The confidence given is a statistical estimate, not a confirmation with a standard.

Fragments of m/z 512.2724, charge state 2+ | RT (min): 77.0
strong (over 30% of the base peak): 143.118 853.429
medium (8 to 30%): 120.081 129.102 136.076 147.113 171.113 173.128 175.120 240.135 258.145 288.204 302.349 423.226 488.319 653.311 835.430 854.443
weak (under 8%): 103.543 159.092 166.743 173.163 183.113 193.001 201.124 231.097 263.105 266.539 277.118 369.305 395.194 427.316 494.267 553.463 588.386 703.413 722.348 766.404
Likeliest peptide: GISLTEFEK
Conf.: 99%
Modified residues: none
Molecular formula: C46H74N10O16
Theoretical neutral mass: 1022.5284 Da
Error: +1.8 ppm
Source protein: Uncharacterized protein YDL157C, mitochondrial (YDL157C, Q12082)
Location: 58-66
Measured neutral mass: 1022.530 Da
Fragment assignments:
- a2, 143.118
- y7, 853.429
- y5, 653.311
- F immonium, 120.081
- internal-IS-28, 173.128
- y3, 423.226
- b2, 171.113
- b3, 258.145
- y1, 147.113
- b3-18, 240.135
- y1-18, 129.102
- y7-18, 835.430
- y6, 766.404
- internal-TE, 231.097
- internal-IS, 201.124
- internal-EF, 277.118
- internal-IS-18, 183.113

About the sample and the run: In terms of species, the sample is from Saccharomyces cerevisiae. Recorded for this sample: material: isolated mitochondria; extract: digitonin-solubilised protein complexes, blue native gel slice; fraction: gel slice 113. The peptides result from digestion with trypsin. Recorded on Orbitrap Exploris 480.